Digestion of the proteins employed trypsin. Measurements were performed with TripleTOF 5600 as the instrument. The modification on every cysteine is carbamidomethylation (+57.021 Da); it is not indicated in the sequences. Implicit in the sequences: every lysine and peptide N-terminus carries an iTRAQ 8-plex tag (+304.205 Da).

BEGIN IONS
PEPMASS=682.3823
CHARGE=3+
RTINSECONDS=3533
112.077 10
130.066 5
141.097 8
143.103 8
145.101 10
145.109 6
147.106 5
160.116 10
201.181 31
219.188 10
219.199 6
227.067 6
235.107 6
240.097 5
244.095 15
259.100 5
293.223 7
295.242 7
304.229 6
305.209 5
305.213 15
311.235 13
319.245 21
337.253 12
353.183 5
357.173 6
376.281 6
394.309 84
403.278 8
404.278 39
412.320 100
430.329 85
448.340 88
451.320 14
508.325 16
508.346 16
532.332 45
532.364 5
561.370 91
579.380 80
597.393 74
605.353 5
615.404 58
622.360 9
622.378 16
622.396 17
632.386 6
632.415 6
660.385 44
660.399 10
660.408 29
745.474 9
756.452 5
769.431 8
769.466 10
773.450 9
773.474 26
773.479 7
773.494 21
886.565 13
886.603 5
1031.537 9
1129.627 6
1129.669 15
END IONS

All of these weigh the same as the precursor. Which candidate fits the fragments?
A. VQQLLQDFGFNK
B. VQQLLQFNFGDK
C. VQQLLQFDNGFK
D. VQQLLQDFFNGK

D
A count of matched b and y ions gives 8 for A, 7 for B, 7 for C and 10 for D.

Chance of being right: 0.99
Annotated peaks: 451.320 is y1 +K, 508.346 is y2 +G, 622.378 is y3 +N, 1031.537 is y6 +DFF, 404.278 is b1 +V, 532.332 is b2 +Q, 660.399 is b3 +Q, 773.479 is b4 +L, 886.565 is b5 +L, 1129.669 is b7 +QD, 605.353 is y3-NH3, 756.452 is b4-NH3, 376.281 is a1, 632.415 is a3, 305.213 is intact tag